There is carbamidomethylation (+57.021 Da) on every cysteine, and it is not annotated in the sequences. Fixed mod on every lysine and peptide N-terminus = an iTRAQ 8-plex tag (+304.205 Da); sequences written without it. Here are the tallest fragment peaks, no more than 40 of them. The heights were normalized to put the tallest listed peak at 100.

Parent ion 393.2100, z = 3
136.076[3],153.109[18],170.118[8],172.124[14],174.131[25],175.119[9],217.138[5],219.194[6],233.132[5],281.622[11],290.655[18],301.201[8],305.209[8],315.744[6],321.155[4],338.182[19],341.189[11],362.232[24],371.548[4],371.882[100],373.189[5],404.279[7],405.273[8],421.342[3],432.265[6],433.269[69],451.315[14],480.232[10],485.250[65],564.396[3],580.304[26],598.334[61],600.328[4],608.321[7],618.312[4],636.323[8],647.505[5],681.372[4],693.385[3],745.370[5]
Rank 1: GAM[Oxidation]IFYR [highly likely, 90%]
Formula: C47[13C]7H84N13[15N]O13S | Monoisotopic mass: 1176.6268 Da | Precursor error: -15.8 ppm | Cleavages seen: 6 of 6 | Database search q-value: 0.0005 | From protein: Serine hydroxymethyltransferase (PTTT1_LOCUS3759, A0A8J9SY72) | Location: 138-144 | Organism: Phaeodactylum tricornutum | Stretches of unproven order: none
Explained peaks: imm. Y 136.08 | y1 175.12 | y2-NH3 321.16 | y2 338.18 | y5-CH4SO²⁺ 341.19 | b1 362.23 | prec-CH4SO³⁺ 371.88 | y5²⁺ 373.19 | a2 405.27 | b2 433.27 | y3 485.25 | b3 580.30 | y4 598.33 | y5-CH4SO 681.37 | b4 693.39 | y5 745.37

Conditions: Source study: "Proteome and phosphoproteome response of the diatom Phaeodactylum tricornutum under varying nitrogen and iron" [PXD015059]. The sample was sourced from Phaeodactylum tricornutum. Sample details: material: cells. Digestion of the proteins employed trypsin. The mass spectrometer was LTQ Orbitrap Velos.